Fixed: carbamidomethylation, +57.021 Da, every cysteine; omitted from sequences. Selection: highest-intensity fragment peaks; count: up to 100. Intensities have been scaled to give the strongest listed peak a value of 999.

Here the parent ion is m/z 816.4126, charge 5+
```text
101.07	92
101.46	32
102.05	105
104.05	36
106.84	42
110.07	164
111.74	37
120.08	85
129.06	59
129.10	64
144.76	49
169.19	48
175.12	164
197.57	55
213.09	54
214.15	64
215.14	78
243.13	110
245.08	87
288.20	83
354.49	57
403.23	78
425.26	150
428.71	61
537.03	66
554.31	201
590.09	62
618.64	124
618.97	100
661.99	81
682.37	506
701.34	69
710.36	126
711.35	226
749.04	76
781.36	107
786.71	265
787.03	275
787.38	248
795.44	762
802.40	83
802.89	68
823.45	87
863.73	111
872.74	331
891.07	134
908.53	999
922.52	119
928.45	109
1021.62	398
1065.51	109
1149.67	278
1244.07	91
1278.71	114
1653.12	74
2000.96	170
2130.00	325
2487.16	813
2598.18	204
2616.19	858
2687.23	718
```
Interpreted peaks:
175.12	y1
288.20	y2
425.26	y3
554.31	y4
682.37	y5
795.44	y6
908.53	y7
1021.62	y8
1149.67	y9
1278.71	y10
710.36	b6
823.45	b7
922.52	b8
618.64	b16+++
2000.96	b17
2130.00	b18
1065.51	b18++
786.71	b20+++
2487.16	b21
1244.07	b21++
2616.19	b22
872.74	b22+++
2687.23	b23
403.23	b7-H2O++
2598.18	b22-H2O
215.14	internal EL-CO
243.13	internal EL
245.08	internal ED
101.07	imm(Q)
102.05	imm(E)
110.07	imm(H)
120.08	imm(F)
Peptide matches:
- KPCPVQIVLAHEDDHNFELDEEALEQILLQEHIR	99%
Modified residues: only the fixed ones
Formula: C179H281N49O58S
Mass error: +0.0 ppm
Matched intensity: 78%
Cleavages seen: 20 of 33
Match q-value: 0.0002
Precursor neutral mass: 4077.027 Da
Residues whose order the peaks leave open: K1-Q6, L9-N16, L19-D20

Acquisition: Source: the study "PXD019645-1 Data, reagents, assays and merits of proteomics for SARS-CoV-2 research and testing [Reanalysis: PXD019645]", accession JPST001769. Proteolysis: trypsin. These spectra were measured on Orbitrap Fusion Lumos.